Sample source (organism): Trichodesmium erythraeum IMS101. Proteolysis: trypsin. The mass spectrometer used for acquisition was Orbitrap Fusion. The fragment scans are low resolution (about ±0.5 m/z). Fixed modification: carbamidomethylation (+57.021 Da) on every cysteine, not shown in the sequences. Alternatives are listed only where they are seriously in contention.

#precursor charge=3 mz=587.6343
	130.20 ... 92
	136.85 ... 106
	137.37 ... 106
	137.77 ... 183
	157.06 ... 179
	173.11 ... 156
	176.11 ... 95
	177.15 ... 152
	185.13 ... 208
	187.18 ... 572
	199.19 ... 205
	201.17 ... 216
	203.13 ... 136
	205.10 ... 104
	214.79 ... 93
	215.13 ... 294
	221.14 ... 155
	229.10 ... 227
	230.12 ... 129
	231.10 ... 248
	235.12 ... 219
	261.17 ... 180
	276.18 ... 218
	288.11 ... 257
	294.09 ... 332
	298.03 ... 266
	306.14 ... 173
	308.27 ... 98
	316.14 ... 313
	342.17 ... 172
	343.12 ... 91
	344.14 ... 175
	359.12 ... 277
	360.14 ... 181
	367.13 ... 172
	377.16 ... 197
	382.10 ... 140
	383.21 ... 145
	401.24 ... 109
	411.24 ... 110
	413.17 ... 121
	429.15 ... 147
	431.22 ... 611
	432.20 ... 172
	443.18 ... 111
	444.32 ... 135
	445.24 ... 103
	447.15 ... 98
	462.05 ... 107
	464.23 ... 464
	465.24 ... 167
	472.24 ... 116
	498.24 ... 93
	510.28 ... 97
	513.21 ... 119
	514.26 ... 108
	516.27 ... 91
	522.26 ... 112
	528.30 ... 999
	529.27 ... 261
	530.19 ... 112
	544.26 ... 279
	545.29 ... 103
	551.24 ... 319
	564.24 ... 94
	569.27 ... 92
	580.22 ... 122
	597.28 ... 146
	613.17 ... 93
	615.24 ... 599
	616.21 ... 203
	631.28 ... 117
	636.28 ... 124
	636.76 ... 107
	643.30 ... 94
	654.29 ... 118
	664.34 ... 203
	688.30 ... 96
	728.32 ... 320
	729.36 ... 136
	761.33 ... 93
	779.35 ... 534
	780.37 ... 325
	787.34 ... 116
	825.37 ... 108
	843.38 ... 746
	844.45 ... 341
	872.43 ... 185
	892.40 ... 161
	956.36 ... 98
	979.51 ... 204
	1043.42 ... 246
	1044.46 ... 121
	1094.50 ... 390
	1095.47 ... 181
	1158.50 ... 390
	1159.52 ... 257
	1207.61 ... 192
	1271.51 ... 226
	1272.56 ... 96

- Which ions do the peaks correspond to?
  276.18 b3 or y2-H2O; 294.09 y2; 308.27 y5++; 359.12 b4-H2O; 377.16 b4; 413.17 y3-H2O; 431.22 y3; 432.20 y3 isotope; 472.24 b5-H2O; 522.26 y9++; 528.30 y4; 529.27 y4 isotope; 580.22 y10++; 597.28 y5-H2O; 615.24 y5; 616.21 y5 isotope; 636.28 y11++; 728.32 y6; 729.36 y6 isotope; 787.34 b8-H2O; 825.37 y7-H2O; 843.38 y7; 844.45 y7 isotope; 956.36 y8; 1043.42 y9; 1044.46 y9 isotope; 1158.50 y10; 1159.52 y10 isotope; 1271.51 y11; 1272.56 y11 isotope

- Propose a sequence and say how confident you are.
  AGFTILDSLDLSPHM(+15.99)K
Reliability: confident, 99%
Also possible: n/a